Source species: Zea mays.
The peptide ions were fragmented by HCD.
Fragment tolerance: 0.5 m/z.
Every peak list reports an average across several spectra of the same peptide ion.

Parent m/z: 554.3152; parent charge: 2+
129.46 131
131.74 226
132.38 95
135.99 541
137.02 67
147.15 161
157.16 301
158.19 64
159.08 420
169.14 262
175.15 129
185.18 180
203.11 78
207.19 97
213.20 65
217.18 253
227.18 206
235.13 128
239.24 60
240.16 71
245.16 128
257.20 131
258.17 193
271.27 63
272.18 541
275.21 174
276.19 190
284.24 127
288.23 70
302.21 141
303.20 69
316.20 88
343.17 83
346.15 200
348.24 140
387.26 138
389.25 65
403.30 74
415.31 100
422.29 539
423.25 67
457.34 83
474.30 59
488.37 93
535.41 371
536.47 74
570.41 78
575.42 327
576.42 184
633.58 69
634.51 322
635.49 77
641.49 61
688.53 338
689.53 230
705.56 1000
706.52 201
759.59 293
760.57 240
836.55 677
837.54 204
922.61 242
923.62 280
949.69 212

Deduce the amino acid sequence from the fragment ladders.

Neutral mass 1106.616 Da (precursor m/z 554.3152, 2+).

Beginning at water plus a proton (19.018), read the y ions from the C-terminus:
y1 147.15: +128.13 = K/Q
y2 275.21: +128.06 = K/Q
y3 422.29: +147.08 = F
y4 535.41: +113.12 = L/I
y5 634.51: +99.10 = V
y6 705.56: +71.05 = A
y7 836.55: +130.99 = M
y8 949.69: +113.14 = L/I
Taking the last y ion from MH+ leaves 157.93 = a gap consistent with A + S, or G + T

With a proton (1.007) as the starting point, the b ladder from the N-terminus reads:
b2 159.08: +158.07 = a gap consistent with A + S, or G + T
b3 272.18: +113.10 = L/I
b4 403.30: +131.12 = M
b5 474.30: +71.00 = A

What the steps support is <gap 158.07>LMAVLF(K/Q)(K/Q); they leave the rest open. L = Leu or Ile.

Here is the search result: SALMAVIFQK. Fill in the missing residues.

SA weighs 158.069, for the gap of 158.07.
The whole peptide comes to 1106.616 Da, against 1106.616 measured.

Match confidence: confident, 99%
Peak annotations:
- y1, 147.15
- y2, 275.21
- y3, 422.29
- y4, 535.41
- y5, 634.51
- y6, 705.56
- y7, 836.55
- y8, 949.69
- b2, 159.08
- b3, 272.18
- b4, 403.30
- b5, 474.30
- y2-H2O, 257.20
- y2-NH3, 258.17
- y3 M+1, 423.25
- y4 M+1, 536.47
- y5 M+1, 635.49
- y6 M+1, 706.52
- y7 M+1, 837.54